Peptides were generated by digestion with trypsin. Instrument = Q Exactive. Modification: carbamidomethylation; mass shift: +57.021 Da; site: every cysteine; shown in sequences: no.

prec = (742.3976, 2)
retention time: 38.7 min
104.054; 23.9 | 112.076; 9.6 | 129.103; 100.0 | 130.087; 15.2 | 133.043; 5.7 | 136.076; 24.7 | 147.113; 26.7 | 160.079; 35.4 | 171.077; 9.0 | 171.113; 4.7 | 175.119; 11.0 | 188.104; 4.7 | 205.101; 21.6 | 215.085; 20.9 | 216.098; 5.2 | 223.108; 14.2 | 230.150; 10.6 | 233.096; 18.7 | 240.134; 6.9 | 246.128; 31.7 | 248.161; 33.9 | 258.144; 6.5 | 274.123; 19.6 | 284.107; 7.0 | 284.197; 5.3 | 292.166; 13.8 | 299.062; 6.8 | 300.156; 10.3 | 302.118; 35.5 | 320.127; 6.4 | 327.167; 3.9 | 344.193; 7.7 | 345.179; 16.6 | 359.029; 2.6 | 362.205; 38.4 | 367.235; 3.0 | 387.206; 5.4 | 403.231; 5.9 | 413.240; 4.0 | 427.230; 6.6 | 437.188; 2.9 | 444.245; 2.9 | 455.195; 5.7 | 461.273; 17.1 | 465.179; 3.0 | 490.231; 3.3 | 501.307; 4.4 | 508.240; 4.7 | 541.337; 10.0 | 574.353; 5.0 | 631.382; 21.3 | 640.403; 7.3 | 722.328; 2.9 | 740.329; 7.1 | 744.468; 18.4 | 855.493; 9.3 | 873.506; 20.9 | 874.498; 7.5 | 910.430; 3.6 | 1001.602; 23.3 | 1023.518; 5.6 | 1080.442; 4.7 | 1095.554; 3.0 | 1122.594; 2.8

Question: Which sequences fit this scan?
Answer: MTSYKELGLVNTK [0.99]

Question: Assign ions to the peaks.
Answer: y1-H2O 129.103, y3 362.205, b3-H2O 302.118, y2 248.161, y1 147.113, immonium Y 136.076, immonium M 104.054, y9 1001.602, a2 205.101, y6 631.382, y8 873.506, b2-H2O 215.085, b2 233.096, y7 744.468, y4 461.273, y3-NH3 345.179, y1-NH3 130.087, internal YK 292.166, y2-H2O 230.150, internal ELG 300.156, y8-H2O 855.493, y3-H2O 344.193, b6 740.329, internal KE-H2O 240.134, internal KE 258.144, b3 320.127, b9 1023.518, internal LGL 284.197, internal NT 216.098, y5 574.353, internal NT-CO 188.104, internal LG 171.113, internal SYKE 508.240, y9^2 501.307, internal ELGL 413.240, b8 910.430, b4-H2O 465.179, y4-NH3 444.245, b6-H2O 722.328, b10 1122.594

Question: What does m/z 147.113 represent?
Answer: The ion at m/z 147.113 is y1, corresponding to the last residue (K), charge 1+.

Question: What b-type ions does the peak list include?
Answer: b2, b3, b6, b8, b9 and b10.

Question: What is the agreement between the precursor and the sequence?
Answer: The theoretical m/z is 742.3949, which gives an error of +3.7 ppm.

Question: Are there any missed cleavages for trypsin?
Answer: The peptide has 1, after K5.